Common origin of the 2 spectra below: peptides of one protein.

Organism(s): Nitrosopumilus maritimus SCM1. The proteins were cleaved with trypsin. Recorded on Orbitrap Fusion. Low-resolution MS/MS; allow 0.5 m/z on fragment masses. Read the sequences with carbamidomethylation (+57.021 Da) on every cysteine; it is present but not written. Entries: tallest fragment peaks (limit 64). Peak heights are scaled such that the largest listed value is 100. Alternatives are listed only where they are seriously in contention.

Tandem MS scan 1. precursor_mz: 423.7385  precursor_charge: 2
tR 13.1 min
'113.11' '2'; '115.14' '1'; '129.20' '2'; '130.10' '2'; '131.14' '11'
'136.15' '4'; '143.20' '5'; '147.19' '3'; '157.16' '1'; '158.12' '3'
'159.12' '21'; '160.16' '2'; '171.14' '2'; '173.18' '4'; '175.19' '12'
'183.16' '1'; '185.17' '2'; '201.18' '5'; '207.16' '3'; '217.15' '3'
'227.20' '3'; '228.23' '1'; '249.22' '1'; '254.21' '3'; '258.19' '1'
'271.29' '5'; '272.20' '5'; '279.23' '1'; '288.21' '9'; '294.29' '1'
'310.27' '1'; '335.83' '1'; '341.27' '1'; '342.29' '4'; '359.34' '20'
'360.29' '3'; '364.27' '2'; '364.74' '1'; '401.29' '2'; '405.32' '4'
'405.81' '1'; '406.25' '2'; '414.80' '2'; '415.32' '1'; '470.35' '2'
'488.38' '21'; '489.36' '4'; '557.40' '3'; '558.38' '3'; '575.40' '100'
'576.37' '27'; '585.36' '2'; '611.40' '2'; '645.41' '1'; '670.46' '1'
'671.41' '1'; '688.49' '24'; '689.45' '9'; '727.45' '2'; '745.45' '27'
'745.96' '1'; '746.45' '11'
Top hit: TGLSEALR
Estimated confidence: 99%
Also possible: nothing close
Ions assigned: a2 = 131.14; y1-NH3 = 158.12; b2 = 159.12; y1 = 175.19; b3-H2O = 254.21; y2-NH3 = 271.29; b3 = 272.20; y2 or y5^2+ = 288.21; y3 = 359.34; y3 13C = 360.29; y4 = 488.38; y4 13C = 489.36; y5-H2O = 557.40; y5 = 575.40; y5 13C = 576.37; y6 = 688.49; y6 13C = 689.45; y7 = 745.45

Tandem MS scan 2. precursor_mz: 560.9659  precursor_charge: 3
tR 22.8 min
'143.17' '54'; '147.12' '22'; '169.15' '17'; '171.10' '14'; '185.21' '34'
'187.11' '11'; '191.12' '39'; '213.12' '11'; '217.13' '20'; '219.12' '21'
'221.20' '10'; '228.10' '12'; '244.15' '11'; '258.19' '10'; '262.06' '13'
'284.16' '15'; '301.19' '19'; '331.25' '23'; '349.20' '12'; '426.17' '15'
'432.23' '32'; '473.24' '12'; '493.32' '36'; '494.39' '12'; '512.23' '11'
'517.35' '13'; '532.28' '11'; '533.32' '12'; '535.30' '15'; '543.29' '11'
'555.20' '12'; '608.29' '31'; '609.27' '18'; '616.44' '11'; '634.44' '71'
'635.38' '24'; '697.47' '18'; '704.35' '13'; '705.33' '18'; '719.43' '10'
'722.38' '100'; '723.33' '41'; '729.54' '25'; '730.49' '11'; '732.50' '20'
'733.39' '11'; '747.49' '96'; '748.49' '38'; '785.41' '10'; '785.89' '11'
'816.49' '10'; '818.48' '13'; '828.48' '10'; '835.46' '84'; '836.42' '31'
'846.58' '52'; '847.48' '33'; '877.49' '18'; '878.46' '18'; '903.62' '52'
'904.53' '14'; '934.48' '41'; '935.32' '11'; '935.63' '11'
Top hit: KFATSVLVINDGSSDK
Estimated confidence: 99%
Also possible: nothing close
Ions assigned: y1 = 147.12; y2-H2O = 244.15; b2-H2O = 258.19; y2 = 262.06; y3-H2O = 331.25; y3 = 349.20; y5 = 493.32; y5 13C = 494.39; b5-H2O = 517.35; b5 = 535.30; precursor-H2O^3+ = 555.20; y6 = 608.29; b6-H2O = 616.44; b6 = 634.44; b6 13C = 635.38; y7-H2O = 704.35; y7-NH3 = 705.33; y7 = 722.38; y7 13C = 723.33; b7-H2O = 729.54; b7 = 747.49; b7 13C = 748.49; y8 = 835.46; y8 13C = 836.42; b8 = 846.58; b8 13C = 847.48; y9 = 934.48; y9 13C = 935.32

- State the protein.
  Glycosyl transferase family 2 (Nmar_0165, A9A1U0).

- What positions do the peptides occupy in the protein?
  KFATSVLVINDGSSDK (39-54), TGLSEALR (81-88).

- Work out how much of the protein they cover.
  7% coverage, from 24 of 321 residues.